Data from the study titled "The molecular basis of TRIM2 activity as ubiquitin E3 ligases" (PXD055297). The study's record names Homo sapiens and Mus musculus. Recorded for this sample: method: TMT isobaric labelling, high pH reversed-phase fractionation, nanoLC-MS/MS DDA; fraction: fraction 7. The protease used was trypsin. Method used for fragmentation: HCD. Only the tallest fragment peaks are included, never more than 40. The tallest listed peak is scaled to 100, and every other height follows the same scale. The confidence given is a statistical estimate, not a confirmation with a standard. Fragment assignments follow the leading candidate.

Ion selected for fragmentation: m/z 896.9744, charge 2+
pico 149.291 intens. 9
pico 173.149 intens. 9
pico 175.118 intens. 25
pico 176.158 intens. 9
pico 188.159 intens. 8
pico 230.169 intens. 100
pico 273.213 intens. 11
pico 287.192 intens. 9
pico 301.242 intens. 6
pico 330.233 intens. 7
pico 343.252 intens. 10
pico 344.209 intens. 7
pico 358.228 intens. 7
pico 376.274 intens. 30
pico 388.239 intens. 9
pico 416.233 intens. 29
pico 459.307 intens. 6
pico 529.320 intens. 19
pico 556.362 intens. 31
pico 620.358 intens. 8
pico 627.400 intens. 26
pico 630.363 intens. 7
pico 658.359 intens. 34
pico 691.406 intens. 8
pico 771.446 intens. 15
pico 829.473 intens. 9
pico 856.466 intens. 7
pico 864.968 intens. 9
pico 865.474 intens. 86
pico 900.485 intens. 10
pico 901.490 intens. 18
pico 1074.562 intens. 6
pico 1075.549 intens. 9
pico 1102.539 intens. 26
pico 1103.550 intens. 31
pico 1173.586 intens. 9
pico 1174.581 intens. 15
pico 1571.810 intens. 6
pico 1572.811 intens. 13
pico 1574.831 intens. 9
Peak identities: y1 (376.274); y3 (620.358); y4 (691.406); b1 (287.192); b2 (416.233); b3 (529.320); b4 (658.359); b5 (771.446); b6 (900.485); b8 (1102.539); b9 (1173.586); y3-64 (556.362); y4-64 (627.400); a2 (388.239); a4 (630.363); parent-64^2+ (864.968); whole tag (230.169); b8 13C (1103.550)
Sequences that fit: {"[TMT6plex]-GEIEIESDAPM[Oxidation]K[TMT6plex]": "99%"}
Elemental formula: C71[13C]8H131N15[15N]2O27S
Explained intensity: 58%
Bonds covered: 9 of 11
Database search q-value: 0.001
Order taken from the database: S7-D8, P10-M11